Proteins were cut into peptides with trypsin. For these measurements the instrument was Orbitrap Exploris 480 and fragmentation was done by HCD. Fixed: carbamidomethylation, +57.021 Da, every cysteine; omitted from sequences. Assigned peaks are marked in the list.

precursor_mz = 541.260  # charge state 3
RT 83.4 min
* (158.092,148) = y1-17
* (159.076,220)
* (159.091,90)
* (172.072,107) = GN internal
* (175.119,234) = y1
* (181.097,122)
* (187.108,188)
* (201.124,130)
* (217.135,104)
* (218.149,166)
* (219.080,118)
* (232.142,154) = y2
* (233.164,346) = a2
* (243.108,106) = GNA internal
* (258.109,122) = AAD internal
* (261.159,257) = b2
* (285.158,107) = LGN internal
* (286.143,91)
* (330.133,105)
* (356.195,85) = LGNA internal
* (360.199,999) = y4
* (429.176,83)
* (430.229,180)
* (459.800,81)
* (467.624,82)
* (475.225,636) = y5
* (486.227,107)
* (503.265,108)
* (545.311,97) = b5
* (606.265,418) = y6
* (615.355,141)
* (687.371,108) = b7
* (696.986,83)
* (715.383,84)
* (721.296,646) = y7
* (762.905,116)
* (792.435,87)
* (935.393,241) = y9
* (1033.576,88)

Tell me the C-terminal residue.
Residue: arginine (R).

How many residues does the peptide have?
16 amino acid residues.

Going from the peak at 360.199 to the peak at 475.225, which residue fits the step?
The observed gap, 115.026, agrees with the residue mass of aspartate (D), 115.027.

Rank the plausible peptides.
IFLGNAADVDMDGAGR
How sure: 99%
Competing matches: -

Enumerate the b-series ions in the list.
b2, b5 and b7.